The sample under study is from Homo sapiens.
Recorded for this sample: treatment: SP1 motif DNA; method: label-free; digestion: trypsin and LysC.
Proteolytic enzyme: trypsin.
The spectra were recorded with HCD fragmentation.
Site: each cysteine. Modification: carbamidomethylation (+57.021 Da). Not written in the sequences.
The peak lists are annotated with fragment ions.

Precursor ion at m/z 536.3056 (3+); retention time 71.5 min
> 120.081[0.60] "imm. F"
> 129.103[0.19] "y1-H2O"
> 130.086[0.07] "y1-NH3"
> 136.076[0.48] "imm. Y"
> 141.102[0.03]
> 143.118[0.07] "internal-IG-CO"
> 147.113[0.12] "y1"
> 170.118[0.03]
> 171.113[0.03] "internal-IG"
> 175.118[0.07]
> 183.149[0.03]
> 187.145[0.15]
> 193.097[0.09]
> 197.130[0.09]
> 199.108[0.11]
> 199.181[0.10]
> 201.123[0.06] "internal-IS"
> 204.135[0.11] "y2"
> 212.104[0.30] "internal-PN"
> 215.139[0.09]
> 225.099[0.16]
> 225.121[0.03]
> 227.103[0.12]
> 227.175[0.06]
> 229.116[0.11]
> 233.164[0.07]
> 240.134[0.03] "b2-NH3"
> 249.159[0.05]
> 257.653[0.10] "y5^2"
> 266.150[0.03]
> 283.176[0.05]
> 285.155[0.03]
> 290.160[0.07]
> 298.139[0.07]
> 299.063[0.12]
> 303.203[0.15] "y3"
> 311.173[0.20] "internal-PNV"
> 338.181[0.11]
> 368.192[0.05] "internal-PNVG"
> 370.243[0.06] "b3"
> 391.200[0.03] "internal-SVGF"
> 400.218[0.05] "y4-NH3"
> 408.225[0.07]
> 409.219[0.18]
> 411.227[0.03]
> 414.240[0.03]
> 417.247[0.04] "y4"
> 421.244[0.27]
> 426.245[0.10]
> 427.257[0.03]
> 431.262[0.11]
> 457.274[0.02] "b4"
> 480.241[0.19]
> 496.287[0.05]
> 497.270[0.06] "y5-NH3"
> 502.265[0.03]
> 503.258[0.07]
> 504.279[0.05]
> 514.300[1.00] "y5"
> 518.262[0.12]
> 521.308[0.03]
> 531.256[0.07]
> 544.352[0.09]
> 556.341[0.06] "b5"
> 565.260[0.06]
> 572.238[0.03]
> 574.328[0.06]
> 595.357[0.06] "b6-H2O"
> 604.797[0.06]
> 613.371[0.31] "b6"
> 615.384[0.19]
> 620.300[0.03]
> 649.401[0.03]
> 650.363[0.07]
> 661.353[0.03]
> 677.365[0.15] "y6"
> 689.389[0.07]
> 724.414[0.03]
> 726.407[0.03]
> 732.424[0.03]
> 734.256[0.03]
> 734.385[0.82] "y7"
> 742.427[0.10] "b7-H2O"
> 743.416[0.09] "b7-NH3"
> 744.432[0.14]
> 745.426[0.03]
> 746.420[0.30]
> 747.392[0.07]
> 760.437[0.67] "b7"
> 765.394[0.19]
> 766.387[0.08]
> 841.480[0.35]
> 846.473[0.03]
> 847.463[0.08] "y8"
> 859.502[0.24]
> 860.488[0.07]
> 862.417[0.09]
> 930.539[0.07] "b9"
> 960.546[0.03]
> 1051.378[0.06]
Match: KQISVGFIGYPNVGK
Reliability: 0.99
Not ruled out: none found
Modified residues: none; Precursor error: +4.4 ppm; Matched intensity: 52%; Bonds covered: 12 of 14; Order not shown by the fragments: K1-I3